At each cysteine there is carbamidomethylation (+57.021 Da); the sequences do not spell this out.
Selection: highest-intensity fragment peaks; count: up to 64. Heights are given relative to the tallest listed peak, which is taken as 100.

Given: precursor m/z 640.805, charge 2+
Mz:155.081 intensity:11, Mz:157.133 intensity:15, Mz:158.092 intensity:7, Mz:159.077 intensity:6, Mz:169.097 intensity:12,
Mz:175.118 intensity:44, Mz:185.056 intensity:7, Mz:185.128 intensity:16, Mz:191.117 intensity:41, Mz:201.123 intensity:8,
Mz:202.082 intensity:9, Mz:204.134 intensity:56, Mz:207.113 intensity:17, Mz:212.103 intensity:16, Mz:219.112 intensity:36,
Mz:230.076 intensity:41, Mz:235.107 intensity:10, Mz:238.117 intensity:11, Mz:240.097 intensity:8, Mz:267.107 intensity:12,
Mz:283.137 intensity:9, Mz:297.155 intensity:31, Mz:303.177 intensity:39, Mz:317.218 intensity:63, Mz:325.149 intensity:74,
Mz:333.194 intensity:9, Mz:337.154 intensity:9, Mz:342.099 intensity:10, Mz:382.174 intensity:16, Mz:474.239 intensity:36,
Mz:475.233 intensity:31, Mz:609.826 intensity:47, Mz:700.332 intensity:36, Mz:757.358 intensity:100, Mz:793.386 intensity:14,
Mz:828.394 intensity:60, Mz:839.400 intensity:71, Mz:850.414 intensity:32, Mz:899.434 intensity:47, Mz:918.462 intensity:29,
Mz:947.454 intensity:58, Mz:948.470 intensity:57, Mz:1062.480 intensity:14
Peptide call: AFYAAGPENGQR (confidence 99%)
PTMs: none | Share of listed intensity explained: 40% | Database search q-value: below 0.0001 | From protein: Transcriptional regulator, TetR family (SPO3841, Q5LLT0) | Position in protein: 125-136 | Measured neutral mass: 1279.595 Da
Fragment assignments: 158.092 = y1-NH3, 175.118 = y1, 191.117 = a2, 219.112 = b2, 297.155 = internal-AAGP, 303.177 = y2, 382.174 = b3, 474.239 = y4, 700.332 = y6, 757.358 = y7, 828.394 = y8, 899.434 = y9, 1062.480 = y10

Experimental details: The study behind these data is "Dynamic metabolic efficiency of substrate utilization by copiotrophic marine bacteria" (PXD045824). The study covers Alteromonas macleodii and Ruegeria pomeroyi DSS-3. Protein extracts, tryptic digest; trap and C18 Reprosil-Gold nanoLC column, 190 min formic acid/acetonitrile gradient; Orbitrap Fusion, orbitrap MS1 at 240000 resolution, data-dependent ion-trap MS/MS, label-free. Sample conditions: strain: DSS-3; material: cells; medium: acetate. Digestion enzyme: trypsin. Acquisition instrument: Orbitrap Fusion.